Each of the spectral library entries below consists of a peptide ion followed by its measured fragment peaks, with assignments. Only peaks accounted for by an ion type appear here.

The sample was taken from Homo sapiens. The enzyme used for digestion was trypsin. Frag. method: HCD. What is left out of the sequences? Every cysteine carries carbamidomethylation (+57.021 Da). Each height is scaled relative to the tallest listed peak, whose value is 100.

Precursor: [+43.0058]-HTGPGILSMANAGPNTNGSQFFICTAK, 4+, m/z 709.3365
mz:101.07; rel_int:25; annotation:immonium Q
mz:104.05; rel_int:44; annotation:immonium M
mz:110.07; rel_int:11; annotation:immonium H
mz:120.08; rel_int:100; annotation:immonium F
mz:129.10; rel_int:25; annotation:y1-H2O
mz:130.09; rel_int:14; annotation:y1-NH3
mz:147.11; rel_int:32; annotation:y1
mz:181.07; rel_int:11; annotation:b1
mz:186.09; rel_int:19; annotation:int. AN
mz:201.12; rel_int:16; annotation:y2-NH3
mz:212.10; rel_int:16; annotation:int. PN
mz:218.15; rel_int:12; annotation:y2
mz:219.08; rel_int:11; annotation:int. SM
mz:233.16; rel_int:83; annotation:int. FI-CO
mz:261.16; rel_int:51; annotation:int. FI
mz:295.14; rel_int:10; annotation:int. FF
mz:319.20; rel_int:16; annotation:y3
mz:360.19; rel_int:11; annotation:b7^2
mz:394.70; rel_int:28; annotation:b8-H2O^2
mz:403.71; rel_int:16; annotation:b8^2
mz:460.22; rel_int:11; annotation:b9-H2O^2
mz:479.23; rel_int:44; annotation:y4
mz:493.21; rel_int:17; annotation:b5
mz:578.30; rel_int:10; annotation:a6
mz:588.29; rel_int:15; annotation:b6-H2O
mz:592.31; rel_int:32; annotation:y5
mz:597.28; rel_int:10; annotation:b12^2
mz:606.30; rel_int:45; annotation:b6
mz:719.38; rel_int:25; annotation:b7
mz:739.38; rel_int:42; annotation:y6
mz:788.40; rel_int:29; annotation:b8-H2O
mz:806.41; rel_int:22; annotation:b8
mz:812.88; rel_int:10; annotation:y15-NH3^2
mz:886.45; rel_int:42; annotation:y7
mz:1014.51; rel_int:13; annotation:y8
mz:1158.56; rel_int:16; annotation:y10
Probability correct: 0.99

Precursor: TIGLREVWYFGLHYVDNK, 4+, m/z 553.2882
mz:110.07; rel_int:12; annotation:immonium H
mz:120.08; rel_int:11; annotation:immonium F
mz:129.10; rel_int:14; annotation:y1-H2O
mz:130.09; rel_int:3; annotation:y1-NH3
mz:136.08; rel_int:16; annotation:immonium Y
mz:147.11; rel_int:5; annotation:y1
mz:159.09; rel_int:14; annotation:immonium W
mz:187.14; rel_int:100; annotation:a2
mz:215.14; rel_int:10; annotation:b2
mz:244.13; rel_int:2; annotation:y2-NH3
mz:261.16; rel_int:22; annotation:y2
mz:376.19; rel_int:4; annotation:y3
mz:388.19; rel_int:8; annotation:y6^2
mz:456.26; rel_int:3; annotation:int. GLRE
mz:473.24; rel_int:6; annotation:y8^2
mz:475.25; rel_int:3; annotation:y4
mz:546.77; rel_int:9; annotation:y9^2
mz:628.32; rel_int:4; annotation:y10^2
mz:638.31; rel_int:8; annotation:y5
mz:666.01; rel_int:33; annotation:y16^3
mz:703.70; rel_int:9; annotation:y17^3
mz:769.46; rel_int:5; annotation:b7
mz:775.38; rel_int:7; annotation:y6
mz:945.48; rel_int:7; annotation:y8
mz:1092.55; rel_int:5; annotation:y9
Probability correct: 0.99

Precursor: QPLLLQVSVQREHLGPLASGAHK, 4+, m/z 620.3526
mz:110.07; rel_int:38; annotation:immonium H
mz:129.10; rel_int:20; annotation:y1-H2O
mz:199.18; rel_int:44; annotation:int. LL-CO
mz:208.11; rel_int:21; annotation:b2-H2O
mz:209.09; rel_int:24; annotation:b2-NH3
mz:227.18; rel_int:20; annotation:int. LL
mz:242.15; rel_int:24; annotation:int. LQ
mz:284.17; rel_int:19; annotation:y2
mz:390.72; rel_int:26; annotation:y8^2
mz:419.23; rel_int:15; annotation:y9^2
mz:434.28; rel_int:16; annotation:b4-H2O
mz:435.26; rel_int:27; annotation:b4-NH3
mz:499.26; rel_int:29; annotation:y5
mz:547.36; rel_int:13; annotation:b5-H2O
mz:570.30; rel_int:40; annotation:y6
mz:615.85; rel_int:76; annotation:p-H2O^4
mz:616.10; rel_int:100; annotation:p-NH3^4
mz:638.68; rel_int:34; annotation:y18^3
mz:675.42; rel_int:18; annotation:b6-H2O
mz:676.38; rel_int:51; annotation:y19^3
mz:676.71; rel_int:81; annotation:y19^3 M+1
mz:683.39; rel_int:19; annotation:y7
mz:687.39; rel_int:24; annotation:b12-H2O^2
mz:714.06; rel_int:15; annotation:y20^3
mz:750.91; rel_int:15; annotation:y14^2
mz:755.93; rel_int:61; annotation:b13-H2O^2
mz:780.44; rel_int:51; annotation:y8
mz:837.46; rel_int:53; annotation:y9
mz:840.98; rel_int:29; annotation:b15-H2O^2
mz:841.48; rel_int:46; annotation:b15-NH3^2
mz:843.95; rel_int:60; annotation:y16^2
mz:893.49; rel_int:40; annotation:y17^2
mz:950.54; rel_int:13; annotation:y10
mz:957.52; rel_int:14; annotation:y18^2
Probability correct: 0.99